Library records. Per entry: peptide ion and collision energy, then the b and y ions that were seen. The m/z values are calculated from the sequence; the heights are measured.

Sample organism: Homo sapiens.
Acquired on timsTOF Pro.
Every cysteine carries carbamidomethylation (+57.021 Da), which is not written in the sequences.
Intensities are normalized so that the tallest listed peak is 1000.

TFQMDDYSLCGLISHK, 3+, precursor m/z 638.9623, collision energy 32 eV
284.172:634 [y2]
371.204:640 [y3]
377.182:677 [b3]
484.288:408 [y4]
597.372:262 [y5]
623.249:476 [b5]
654.393:1000 [y6]
704.332:116 [y12^2]
769.853:951 [y13^2]
814.424:542 [y7]
833.882:537 [y14^2]
927.508:427 [y8]
1014.540:427 [y9]
1292.630:433 [y11]

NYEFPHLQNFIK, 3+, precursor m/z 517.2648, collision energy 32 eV
450.259:1000 [y7^2]
498.785:643 [y8^2]
521.308:401 [y4]
649.367:606 [y5]
762.451:503 [y6]
899.510:343 [y7]
996.562:664 [y8]

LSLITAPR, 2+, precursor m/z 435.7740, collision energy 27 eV
314.207:407 [b3]
444.257:750 [y4]
557.341:1000 [y5]
670.425:791 [y6]
757.457:942 [y7]

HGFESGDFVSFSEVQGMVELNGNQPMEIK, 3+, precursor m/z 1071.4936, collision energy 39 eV
389.239:647 [y3]
471.199:542 [b4]
488.712:699 [b9^2]
532.228:464 [b10^2]
617.333:1000 [y5]
636.816:556 [y11^2]
649.278:961 [b12^2]
730.279:333 [b7]
745.391:359 [y6]
763.333:536 [b14^2]
780.381:686 [y14^2]
855.873:490 [b16^2]
859.434:536 [y7]
916.456:667 [y8]
921.394:595 [b17^2]
970.928:627 [b18^2]
976.416:588 [b9]
1030.499:660 [y9]
1035.449:771 [b19^2]
1063.448:444 [b10]
1091.991:392 [b20^2]
1298.574:621 [b24^2]
1371.694:647 [y12]
1533.684:490 [b28^2]

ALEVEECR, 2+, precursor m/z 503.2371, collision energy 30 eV
314.171:172 [b3]
335.150:358 [y2]
464.192:215 [y3]
593.235:332 [y4]
692.303:1000 [y5]
821.346:996 [y6]
934.430:138 [y7]

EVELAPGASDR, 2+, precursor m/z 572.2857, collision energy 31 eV
602.289:1000 [y6]
673.326:371 [y7]
767.393:231 [b8]
786.410:589 [y8]
915.453:550 [y9]

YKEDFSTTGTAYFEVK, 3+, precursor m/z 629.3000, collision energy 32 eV
246.181:586 [y2]
421.208:131 [b3]
685.356:576 [y5]
756.393:414 [y6]
770.336:616 [b6]
857.440:1000 [y7]
870.394:748 [b15^2]
871.383:697 [b7]
914.462:525 [y8]
1029.452:252 [b9]

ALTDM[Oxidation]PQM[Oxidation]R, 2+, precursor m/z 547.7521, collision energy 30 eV
286.176:541 [b3]
401.203:402 [b4]
547.266:381 [y4]
548.238:1000 [b5]
645.291:479 [b6]
694.301:340 [y5]
809.328:124 [y6]
910.376:454 [y7]

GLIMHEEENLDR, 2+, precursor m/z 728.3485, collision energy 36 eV
284.197:451 [b3]
646.315:108 [y5]
681.339:250 [b6]
775.358:118 [y6]
810.381:505 [b7]
904.401:1000 [y7]
939.424:387 [b8]
1041.460:431 [y8]
1053.467:471 [b9]
1166.551:490 [b10]
1172.500:500 [y9]

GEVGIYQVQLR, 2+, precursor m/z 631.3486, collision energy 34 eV
416.262:542 [y3]
515.330:432 [y4]
643.389:1000 [y5]
806.452:521 [y6]
919.536:374 [y7]
976.557:663 [y8]

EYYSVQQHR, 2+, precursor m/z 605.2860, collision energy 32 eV
440.236:1000 [y3]
568.295:610 [y4]
667.363:674 [y5]
917.459:379 [y7]
1080.522:368 [y8]

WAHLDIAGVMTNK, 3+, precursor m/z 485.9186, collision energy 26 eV
312.150:704 [b5^2]
362.203:919 [y3]
395.183:442 [b3]
432.722:522 [b8^2]
493.244:50 [y4]
508.267:488 [b4]
592.312:563 [y5]
623.294:668 [b5]
649.334:1000 [y6]
720.371:507 [y7]
736.378:492 [b6]
807.415:181 [b7]
833.455:256 [y8]
864.436:528 [b8]

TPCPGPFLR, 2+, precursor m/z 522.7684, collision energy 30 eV
199.108:166 [b2]
288.203:225 [y2]
359.138:208 [b3]
532.324:154 [y4]
589.346:532 [y5]
686.398:1000 [y6]
846.429:176 [y7]
943.482:123 [y8]